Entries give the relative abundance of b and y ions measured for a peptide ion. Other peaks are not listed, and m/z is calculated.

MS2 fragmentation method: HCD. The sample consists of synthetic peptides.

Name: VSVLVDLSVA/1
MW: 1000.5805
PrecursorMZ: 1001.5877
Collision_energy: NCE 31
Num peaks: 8
187.108 170 b2
189.123 20 y2
286.176 440 b3
399.260 999 b4
498.329 240 b5
613.356 400 b6
726.440 80 b7
813.472 30 b8

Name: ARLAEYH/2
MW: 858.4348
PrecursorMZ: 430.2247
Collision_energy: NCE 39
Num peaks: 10
156.077 999 y1
228.146 90 b2
271.158 20 b5++
319.140 100 y2
341.230 50 b3
412.267 140 b4
448.183 20 y3
519.220 30 y4
541.309 709 b5
704.373 130 b6

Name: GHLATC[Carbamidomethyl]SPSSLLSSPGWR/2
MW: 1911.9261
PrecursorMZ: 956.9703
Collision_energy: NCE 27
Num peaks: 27
175.119 180 y1
195.088 959 b2
308.172 999 b3
379.209 669 b4
418.220 40 y3
480.257 290 b5
515.273 480 y4
602.305 260 y5
640.287 360 b6
689.337 360 y6
727.319 440 b7
802.421 240 y7
859.930 270 y16++
915.505 80 y8
928.460 160 y17++
998.436 50 b10
1089.569 50 y10
1111.520 190 b11
1186.621 749 y11
1224.604 270 b12
1273.654 589 y12
1311.636 130 b13
1398.668 180 b14
1433.684 480 y13
1534.732 450 y14
1605.769 370 y15
1718.853 130 y16

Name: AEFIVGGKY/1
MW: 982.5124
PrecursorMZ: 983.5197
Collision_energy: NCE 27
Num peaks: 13
201.087 160 b2
310.176 170 y2
348.155 999 b3
367.198 220 y3
424.219 889 y4
461.239 879 b4
523.287 739 y5
560.308 280 b5
617.329 120 b6
636.372 220 y6
674.351 200 b7
783.440 320 y7
802.446 200 b8

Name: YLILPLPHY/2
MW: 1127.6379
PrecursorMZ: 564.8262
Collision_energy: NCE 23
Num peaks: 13
277.155 619 b2
313.668 50 y5++
370.211 10 y6++
390.239 539 b3
416.193 170 y3
426.753 30 y7++
483.295 10 y8++
503.323 210 b4
529.277 20 y4
626.330 999 y5
739.414 420 y6
852.498 549 y7
965.582 20 y8

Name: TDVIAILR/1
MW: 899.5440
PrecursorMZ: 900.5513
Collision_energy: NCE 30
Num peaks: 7
175.119 320 y1
316.150 170 b3
401.287 40 y3
429.234 130 b4
500.271 380 b5
613.356 170 b6
684.477 999 y6

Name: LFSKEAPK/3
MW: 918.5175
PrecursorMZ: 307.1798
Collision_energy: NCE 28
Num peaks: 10
147.113 280 y1
244.166 999 y2
261.160 30 b2
286.674 130 y5++
315.203 400 y3
330.190 519 y6++
403.724 539 y7++
444.245 480 y4
572.340 420 y5
659.372 909 y6

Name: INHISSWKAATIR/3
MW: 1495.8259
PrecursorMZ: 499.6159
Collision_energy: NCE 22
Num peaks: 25
175.119 83 y1
228.134 194 b2
330.214 111 y6++
365.193 166 b3
389.251 42 y3
419.714 14 b7++
423.253 42 y7++
460.288 166 y4
466.769 42 y8++
478.277 111 b4
483.761 139 b8++
510.285 333 y9++
519.280 111 b9++
531.325 527 y5
554.799 55 b10++
565.309 14 b5
566.827 416 y10++
605.322 14 b11++
635.357 999 y11++
652.341 42 b6
659.420 55 y6
661.864 14 b12++
692.378 347 y12++
838.421 125 b7
1019.563 42 y9

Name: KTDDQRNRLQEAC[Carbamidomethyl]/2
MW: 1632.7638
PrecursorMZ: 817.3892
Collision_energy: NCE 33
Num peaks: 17
179.048 350 y1
230.150 20 b2
250.086 170 y2
345.177 40 b3
379.128 20 y3
460.204 70 b4
507.187 20 y4
564.299 20 b9++
587.791 999 y9++
628.329 50 b10++
645.304 420 y10++
692.850 240 b11++
702.818 50 y11++
728.369 90 b12++
744.363 40 b6
753.342 50 y12++
776.372 40 y6

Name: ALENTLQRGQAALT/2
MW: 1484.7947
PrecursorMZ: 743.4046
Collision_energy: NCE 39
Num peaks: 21
120.066 120 y1
185.128 999 b2
233.150 230 y2
314.171 120 b3
428.214 30 b4
492.267 30 b9++
529.262 60 b5
556.296 30 b10++
591.815 10 b11++
642.346 20 b6
716.405 60 y7
844.464 80 y8
926.505 40 b8
957.548 90 y9
983.527 40 b9
1058.595 60 y10
1111.585 60 b10
1172.638 80 y11
1182.623 70 b11
1253.660 80 b12
1301.681 60 y12

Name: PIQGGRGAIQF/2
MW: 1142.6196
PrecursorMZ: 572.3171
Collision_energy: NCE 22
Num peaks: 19
166.086 50 y1
211.144 350 b2
294.145 170 y2
339.203 210 b3
369.206 20 b8++
396.224 20 b4
407.229 30 y3
425.748 70 b9++
467.249 120 y9++
489.778 999 b10++
523.791 50 y10++
609.347 20 b6
737.405 80 b8
748.410 40 y7
805.432 380 y8
850.489 380 b9
933.490 789 y9
978.548 70 b10
1046.574 70 y10

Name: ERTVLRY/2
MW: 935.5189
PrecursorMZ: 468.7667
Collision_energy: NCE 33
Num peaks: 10
182.081 579 y1
286.151 140 b2
338.182 200 y2
378.230 859 b6++
404.245 999 y6++
451.266 420 y3
486.267 320 b4
550.335 320 y4
599.351 460 b5
651.382 659 y5

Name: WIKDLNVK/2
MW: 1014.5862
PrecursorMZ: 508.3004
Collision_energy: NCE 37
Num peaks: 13
147.113 370 y1
246.181 191 y2
300.171 79 b2
358.719 67 y6++
360.224 247 y3
415.261 45 y7++
473.308 404 y4
543.293 67 b4
588.335 595 y5
656.377 34 b5
716.430 999 y6
770.420 56 b6
829.514 326 y7

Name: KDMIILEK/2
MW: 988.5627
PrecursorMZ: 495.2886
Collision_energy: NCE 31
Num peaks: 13
147.113 530 y1
244.129 156 b2
276.155 312 y2
375.170 73 b3
389.239 395 y3
488.254 156 b4
502.324 323 y4
601.338 239 b5
615.408 198 y5
714.422 135 b6
746.448 427 y6
843.464 114 b7
861.475 999 y7